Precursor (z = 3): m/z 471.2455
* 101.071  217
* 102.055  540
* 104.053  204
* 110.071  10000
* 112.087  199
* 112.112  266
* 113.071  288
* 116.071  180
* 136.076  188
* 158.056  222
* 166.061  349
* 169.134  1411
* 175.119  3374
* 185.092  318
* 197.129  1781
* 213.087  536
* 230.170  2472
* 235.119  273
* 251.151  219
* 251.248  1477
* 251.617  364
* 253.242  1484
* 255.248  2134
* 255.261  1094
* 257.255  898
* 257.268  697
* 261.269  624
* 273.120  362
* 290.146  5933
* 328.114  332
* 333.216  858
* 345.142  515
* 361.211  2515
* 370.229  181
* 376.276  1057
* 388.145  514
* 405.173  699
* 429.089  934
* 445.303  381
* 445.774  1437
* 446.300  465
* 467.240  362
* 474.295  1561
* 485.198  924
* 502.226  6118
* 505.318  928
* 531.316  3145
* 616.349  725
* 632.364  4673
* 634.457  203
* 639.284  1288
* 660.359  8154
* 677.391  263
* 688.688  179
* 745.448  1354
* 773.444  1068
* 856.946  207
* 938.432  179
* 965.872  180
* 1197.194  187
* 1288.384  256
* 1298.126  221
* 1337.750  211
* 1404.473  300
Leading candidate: [+229.1629]-MIGELHPDDR [99%]
Mods: a TMT 6/10/11-plex tag on the N-terminus
Elemental formula: C57[13C]4H99N16[15N]O19S
Precursor mass error: +1.3 ppm
Marked peaks: 175.119 -> y1; 290.146 -> y2; 405.173 -> y3; 502.226 -> y4; 251.617 -> y4 2+; 639.284 -> y5; 938.432 -> y8; 361.211 -> b1; 474.295 -> b2; 531.316 -> b3; 660.359 -> b4; 773.444 -> b5; 273.120 -> y2-NH3; 388.145 -> y3-NH3; 485.198 -> y4-NH3; 333.216 -> a1; 446.300 -> a2; 632.364 -> a4; 745.448 -> a5; 185.092 -> internal PD-CO; 213.087 -> internal PD; 235.119 -> internal HP; 251.151 -> internal LH; 328.114 -> internal PDD; 102.055 -> E immonium; 104.053 -> M immonium; 110.071 -> H immonium; 112.087 -> R-NH3 immonium; 230.170 -> whole tag

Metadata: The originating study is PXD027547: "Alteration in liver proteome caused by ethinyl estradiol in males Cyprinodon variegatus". Sampled organism(s): Cyprinodon variegatus. Experimental condition: run type: fraction series; material: liver; sex: male; TMT mix: 5 ethinyl estradiol 100 ng/L pools and 5 solvent control (DMSO) pools; time: 7 days exposure. Proteins were proteolysed with trypsin. Instrument for these spectra: LTQ Orbitrap Elite.